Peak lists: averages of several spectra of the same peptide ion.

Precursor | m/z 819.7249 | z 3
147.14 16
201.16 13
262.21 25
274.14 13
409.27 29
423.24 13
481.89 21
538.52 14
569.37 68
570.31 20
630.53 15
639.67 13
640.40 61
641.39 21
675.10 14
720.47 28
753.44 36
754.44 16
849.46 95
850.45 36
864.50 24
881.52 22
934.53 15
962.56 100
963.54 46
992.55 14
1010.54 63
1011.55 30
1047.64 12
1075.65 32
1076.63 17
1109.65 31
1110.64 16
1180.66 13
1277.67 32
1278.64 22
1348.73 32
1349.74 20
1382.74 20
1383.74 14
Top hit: SREFAEELLSDAVEQLAC(cam)FDK
Confidence: 0.99
Runners-up: n/a
Elemental formula: C106H165N27O38S
Calculated monoisotopic mass: 2456.1530 Da
Intensity explained: 95%
Fragment assignments: 962.56 b8, 849.46 b7, 569.37 y4, 1010.54 y8, 640.40 y5, 963.54 b8+i, 850.45 b7+i, 753.44 y6, 1348.73 b12, 1075.65 b9, 1277.67 b11, 1109.65 y9, 1011.55 y8+i, 409.27 y3, 720.47 b6, 262.21 y2, 864.50 y7-17, 881.52 y7, 1278.64 b11+i, 481.89 b8^2, 641.39 y5+i, 570.31 y4+i, 1349.74 b12+i, 1382.74 y12, 1076.63 b9+i, 754.44 y6+i, 1110.64 y9+i, 147.14 y1, 630.53 b11-18^2, 538.52 b9^2, 1383.74 y12+i, 992.55 y8-18, 675.10 b12^2, 639.67 b11^2 or y11-18^2, 1180.66 y10, 1047.64 a9

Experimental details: The analysed material came from Zea mays. Fragmentation was carried out by HCD. Low-resolution MS/MS; allow 0.5 m/z on fragment masses.